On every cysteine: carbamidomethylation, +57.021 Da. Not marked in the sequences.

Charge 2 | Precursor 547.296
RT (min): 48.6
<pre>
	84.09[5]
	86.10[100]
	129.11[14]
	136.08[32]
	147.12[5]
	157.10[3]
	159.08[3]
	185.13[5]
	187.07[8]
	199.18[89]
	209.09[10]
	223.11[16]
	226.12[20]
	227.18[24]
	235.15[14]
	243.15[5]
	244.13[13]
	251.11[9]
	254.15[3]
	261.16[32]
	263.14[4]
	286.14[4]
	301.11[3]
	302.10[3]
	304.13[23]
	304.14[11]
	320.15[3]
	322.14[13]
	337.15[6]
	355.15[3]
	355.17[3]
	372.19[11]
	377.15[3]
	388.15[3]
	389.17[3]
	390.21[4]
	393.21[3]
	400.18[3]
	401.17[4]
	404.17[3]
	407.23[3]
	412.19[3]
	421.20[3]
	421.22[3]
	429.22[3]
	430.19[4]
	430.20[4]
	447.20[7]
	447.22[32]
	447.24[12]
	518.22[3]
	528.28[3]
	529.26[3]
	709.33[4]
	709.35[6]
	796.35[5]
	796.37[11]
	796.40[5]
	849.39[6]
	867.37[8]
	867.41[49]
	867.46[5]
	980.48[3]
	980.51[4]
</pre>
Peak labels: a(2)+ = 199.18; y(8)+ = 867.41; Y immonium = 136.08; y(4)+ = 447.22; y(2)+ = 261.16; b(2)+ = 227.18; int. ASY = 322.14; y(2)-NH3+ = 244.13; y(7)+ = 796.37; y(3)-H2O+ = 372.19; y(8)-H2O+ = 849.39; y(6)+ = 709.35; y(1)+ = 147.12; int. IA = 185.13; int. VGE = 286.14; y(4)-NH3+ = 430.19; int. YV = 263.14; y(9)+ = 980.51; int. AS = 159.08; y(6)++ = 355.17; y(5)-NH3+ = 529.26; y(5)-H2O+ = 528.28
Assignment: IIASYVGENK
Match confidence: 99%
Share of listed intensity explained: 50% | Bonds covered: 7 of 9 | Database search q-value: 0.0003 | Source protein: Succinyl-CoA:3-ketoacid coenzyme A transferase subunit A (scoA, P56006) | Protein positions: 73-82 | Organism: Helicobacter pylori | Order not fixed by the main ion series: Y5-V6, G7-E8

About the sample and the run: The protein sample was treated with trypsin for digestion.